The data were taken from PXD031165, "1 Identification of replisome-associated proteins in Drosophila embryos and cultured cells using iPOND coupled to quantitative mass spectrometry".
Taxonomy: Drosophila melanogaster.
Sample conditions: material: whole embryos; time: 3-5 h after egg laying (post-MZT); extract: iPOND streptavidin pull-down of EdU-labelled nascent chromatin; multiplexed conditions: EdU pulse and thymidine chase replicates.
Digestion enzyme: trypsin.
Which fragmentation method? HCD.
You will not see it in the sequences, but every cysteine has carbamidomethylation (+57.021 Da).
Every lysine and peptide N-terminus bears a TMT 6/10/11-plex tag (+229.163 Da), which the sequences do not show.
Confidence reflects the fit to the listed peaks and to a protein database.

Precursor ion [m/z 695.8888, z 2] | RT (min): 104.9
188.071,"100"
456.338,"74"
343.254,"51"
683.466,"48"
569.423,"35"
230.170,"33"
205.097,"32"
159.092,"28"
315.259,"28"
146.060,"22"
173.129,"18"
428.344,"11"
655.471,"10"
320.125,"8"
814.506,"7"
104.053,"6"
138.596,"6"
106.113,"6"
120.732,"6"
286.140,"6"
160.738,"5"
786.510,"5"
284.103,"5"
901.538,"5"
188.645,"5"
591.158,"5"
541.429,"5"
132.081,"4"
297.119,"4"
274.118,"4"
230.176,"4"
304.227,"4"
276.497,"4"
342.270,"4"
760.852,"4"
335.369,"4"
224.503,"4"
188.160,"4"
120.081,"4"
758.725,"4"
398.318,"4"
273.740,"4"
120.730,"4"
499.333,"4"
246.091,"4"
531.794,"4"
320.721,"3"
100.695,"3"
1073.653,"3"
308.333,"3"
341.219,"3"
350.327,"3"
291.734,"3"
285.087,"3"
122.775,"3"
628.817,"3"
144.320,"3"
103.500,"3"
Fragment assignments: immonium M at 104.053 | immonium W at 159.092 | y1 at 205.097 | cleaved tag at 230.170 | NM internal at 246.091 | IGD internal at 286.140 | a1 at 315.259 | y2 at 320.125 | LIN internal at 341.219 | b1 at 343.254 | a2 at 428.344 | b2 at 456.338 | a3 at 541.429 | b3 at 569.423 | a4 at 655.471 | b4 at 683.466 | a5 at 786.510 | b5 at 814.506 | b6 at 901.538
Putative peptide: LLINMSIGDW - very likely
PTMs: only the fixed ones | Calculated monoisotopic mass: 1389.7529 Da | Mass error: +7.3 ppm | Explained intensity: 58% | Backbone bonds with an ion: 8 of 9 | Protein match: Replication protein A 70 kDa DNA-binding subunit (RPA1, Q24492) | Organism: Drosophila melanogaster | Precursor neutral mass: 1389.763 Da